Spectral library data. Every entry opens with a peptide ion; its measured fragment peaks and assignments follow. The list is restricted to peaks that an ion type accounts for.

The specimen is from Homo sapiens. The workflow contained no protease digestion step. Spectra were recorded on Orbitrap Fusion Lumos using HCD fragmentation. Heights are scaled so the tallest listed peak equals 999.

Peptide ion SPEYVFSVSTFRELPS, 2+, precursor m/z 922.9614
(136.075,54) = Imm-Y
(157.097,157) = a2
(185.092,244) = b2
(203.102,402) = y2
(227.102,159) = internal-PE
(293.113,59) = internal-EY
(296.124,115) = b3-18
(314.134,517) = b3
(390.165,121) = internal-PEY
(449.202,214) = a4
(459.187,57) = b4-18
(477.197,347) = b4
(489.234,55) = internal-PEYV
(548.271,165) = a5
(576.265,266) = b5
(601.332,53) = y5
(723.335,63) = b6
(748.399,57) = y6
(849.445,120) = y7
(936.478,422) = y8
(1035.548,179) = y9
(1122.578,545) = y10
(1269.646,999) = y11
(1368.714,376) = y12
(1531.782,184) = y13
(1614.825,87) = a14
(1642.811,140) = b14
(1643.817,165) = b14+i
(1660.828,67) = y14
(1661.824,96) = y14+i
Conf.: 99%